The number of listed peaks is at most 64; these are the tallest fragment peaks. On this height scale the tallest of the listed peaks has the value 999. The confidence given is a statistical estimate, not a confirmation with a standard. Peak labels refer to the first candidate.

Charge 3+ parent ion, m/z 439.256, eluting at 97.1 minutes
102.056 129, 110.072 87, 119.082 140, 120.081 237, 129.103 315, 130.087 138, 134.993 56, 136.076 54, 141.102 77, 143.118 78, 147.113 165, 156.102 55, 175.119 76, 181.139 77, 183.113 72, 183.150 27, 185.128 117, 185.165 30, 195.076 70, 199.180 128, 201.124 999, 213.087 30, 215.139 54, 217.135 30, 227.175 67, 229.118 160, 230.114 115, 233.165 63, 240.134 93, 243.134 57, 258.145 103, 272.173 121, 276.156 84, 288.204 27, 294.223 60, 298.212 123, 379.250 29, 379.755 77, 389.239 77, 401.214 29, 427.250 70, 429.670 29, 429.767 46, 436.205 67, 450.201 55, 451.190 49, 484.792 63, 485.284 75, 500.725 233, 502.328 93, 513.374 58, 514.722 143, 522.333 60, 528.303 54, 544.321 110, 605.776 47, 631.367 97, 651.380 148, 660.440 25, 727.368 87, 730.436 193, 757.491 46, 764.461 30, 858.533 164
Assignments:
y1: 147.113
y2: 276.156
y3: 389.239
y4: 502.328
y5: 631.367
y6: 730.436
y7: 858.533
y7^2: 429.767
y9^2: 544.321
b2: 229.118
y1-H2O: 129.103
y1-NH3: 130.087
y2-H2O: 258.145
y8-H2O^2: 484.792
y8-NH3^2: 485.284
a2: 201.124
imm. E: 102.056
Best match: DLTQKVELLEK
How sure: secure
Chemical formula: C58H102N14O20
Calculated monoisotopic mass: 1314.7395 Da
Cleavages seen: 8 of 10
Taxon: Homo sapiens
Measured neutral mass: 1314.746 Da
Residues whose order the peaks leave open: D1-L2, T3-Q4

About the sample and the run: The sample was obtained from Homo sapiens. Sample conditions: material: cultured cells; method: SILAC triplex (light, medium, heavy), Q Exactive HCD DDA; mixed cell types: embryonic stem cells, embryonic stem cell-derived MSC, bone marrow-derived MSC; extract: nuclear protein fraction; fraction: 2. Proteins were subjected to digestion with trypsin. Fragmentation mode: HCD.